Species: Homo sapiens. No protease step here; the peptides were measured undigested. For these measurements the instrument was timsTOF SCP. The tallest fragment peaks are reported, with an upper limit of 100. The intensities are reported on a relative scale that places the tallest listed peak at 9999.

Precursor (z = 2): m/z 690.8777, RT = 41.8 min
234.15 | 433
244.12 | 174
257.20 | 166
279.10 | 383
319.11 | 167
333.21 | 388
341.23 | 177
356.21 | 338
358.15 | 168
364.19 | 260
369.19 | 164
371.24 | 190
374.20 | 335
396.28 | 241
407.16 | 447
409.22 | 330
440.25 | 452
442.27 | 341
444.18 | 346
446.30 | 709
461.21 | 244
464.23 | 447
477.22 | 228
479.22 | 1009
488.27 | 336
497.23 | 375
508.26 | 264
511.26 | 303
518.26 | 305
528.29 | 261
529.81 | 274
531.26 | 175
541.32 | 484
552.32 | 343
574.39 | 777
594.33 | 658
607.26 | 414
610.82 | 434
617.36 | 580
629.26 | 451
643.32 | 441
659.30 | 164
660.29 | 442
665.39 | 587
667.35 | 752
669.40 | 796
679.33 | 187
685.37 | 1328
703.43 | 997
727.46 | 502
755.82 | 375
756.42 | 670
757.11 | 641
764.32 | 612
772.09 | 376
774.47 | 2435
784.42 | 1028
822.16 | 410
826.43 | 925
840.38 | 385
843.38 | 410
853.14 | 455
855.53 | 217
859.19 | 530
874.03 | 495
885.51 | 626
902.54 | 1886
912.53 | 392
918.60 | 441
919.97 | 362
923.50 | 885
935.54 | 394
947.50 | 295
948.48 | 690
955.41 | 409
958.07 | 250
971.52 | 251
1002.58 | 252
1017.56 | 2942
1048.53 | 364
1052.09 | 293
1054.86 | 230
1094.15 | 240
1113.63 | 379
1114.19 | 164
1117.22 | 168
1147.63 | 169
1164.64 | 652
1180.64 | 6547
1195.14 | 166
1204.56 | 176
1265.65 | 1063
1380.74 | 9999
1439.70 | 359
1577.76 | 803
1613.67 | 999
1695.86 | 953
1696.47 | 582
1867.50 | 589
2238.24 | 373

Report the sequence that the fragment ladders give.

With a charge of 2+, the precursor at m/z 690.8777 amounts to 1379.741 Da as a neutral molecule.

Reading the y ions from the C-terminus, with water plus a proton (19.018) as the start:
y2 234.15: +215.13 = a gap (could be K + S, in either order)
y3 333.21: +99.06 = V
y4 446.30: +113.09 = L/I
y5 574.39: +128.09 = K
y6 703.43: +129.04 = E
y7 774.47: +71.04 = A
y8 902.54: +128.07 = Q
y9 1017.56: +115.02 = D
y10 1180.64: +163.08 = Y
Mass difference, last y ion to MH+: 200.11 = a gap (could be L/I + S, or T + V, in either order)

b series, read from the N-terminus, beginning at a proton (1.007):
b ion 364.19: +363.18 = an unresolved gap
b ion 479.22: +115.03 = D
b ion 607.26: +128.04 = Q
b ion 1048.53: +441.27 = an unresolved gap
Gap between the last b ion and the whole peptide (MH+, less water): 314.21 = an unresolved gap

So far the sequence reads [200.11]YDQAEKLV[215.13], with masses in place of the unread parts. L stands for leucine or isoleucine, which have the same mass.

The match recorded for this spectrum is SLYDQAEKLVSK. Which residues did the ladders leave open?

SL weighs 200.116, for the gap of 200.11.
SK weighs 215.127, for the gap of 215.13.
The peptide's calculated mass is 1379.730 Da.

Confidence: 99%
Marked peaks: y2 = 234.15 | y3 = 333.21 | b3 = 364.19 | YDQ internal = 407.16 | AEKL internal = 442.27 | DQAE internal = 444.18 | y4 = 446.30 | b4-H2O = 461.21 | b4 = 479.22 | y5 = 574.39 | b5 = 607.26 | b6-H2O = 660.29 | y6 = 703.43 | y7 = 774.47 | y8-NH3 = 885.51 | y8 = 902.54 | y9 = 1017.56 | b9 = 1048.53 | b10 = 1147.63 | y10 = 1180.64 | parent = 1380.74